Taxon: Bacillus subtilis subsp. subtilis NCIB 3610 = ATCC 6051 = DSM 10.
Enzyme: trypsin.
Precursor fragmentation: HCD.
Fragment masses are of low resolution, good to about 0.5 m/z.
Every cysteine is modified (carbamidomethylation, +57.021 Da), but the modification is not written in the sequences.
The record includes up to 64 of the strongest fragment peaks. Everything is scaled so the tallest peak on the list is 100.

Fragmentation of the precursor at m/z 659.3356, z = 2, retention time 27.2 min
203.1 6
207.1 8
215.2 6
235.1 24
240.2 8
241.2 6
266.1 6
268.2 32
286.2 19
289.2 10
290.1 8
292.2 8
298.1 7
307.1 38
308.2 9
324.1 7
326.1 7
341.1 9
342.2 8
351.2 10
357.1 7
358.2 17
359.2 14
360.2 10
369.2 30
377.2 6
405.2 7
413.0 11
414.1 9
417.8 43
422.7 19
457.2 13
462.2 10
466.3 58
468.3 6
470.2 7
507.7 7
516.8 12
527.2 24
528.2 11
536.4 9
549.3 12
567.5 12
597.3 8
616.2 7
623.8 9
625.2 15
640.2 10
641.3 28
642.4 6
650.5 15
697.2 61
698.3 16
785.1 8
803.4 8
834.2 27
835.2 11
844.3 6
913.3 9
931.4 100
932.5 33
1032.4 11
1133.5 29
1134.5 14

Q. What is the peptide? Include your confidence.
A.
  ALTTPHGLGYCK [very strong, 99%]

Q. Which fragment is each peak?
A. b3-H2O = 268.2, b3 = 286.2, y2 = 307.1, b4-H2O = 369.2, y7^2+ = 417.8, y8^2+ = 466.3, y3 = 470.2, y9-H2O^2+ = 507.7, y9^2+ = 516.8, y4 = 527.2, y11^2+ = 623.8, y5 = 640.2, p-H2O^2+ = 650.5, y6 = 697.2, y6 isotope = 698.3, y7 = 834.2, y7 isotope = 835.2, y8 = 931.4, y8 isotope = 932.5, y9 = 1032.4, y10 = 1133.5, y10 isotope = 1134.5

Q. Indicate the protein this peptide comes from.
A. Phenolic acid decarboxylase (bsdC, P94405), residues 368 to 379.

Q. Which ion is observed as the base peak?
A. The m/z 931.4 peak is y8, meaning the last 8 residues (PHGLGYCK), charge 1+.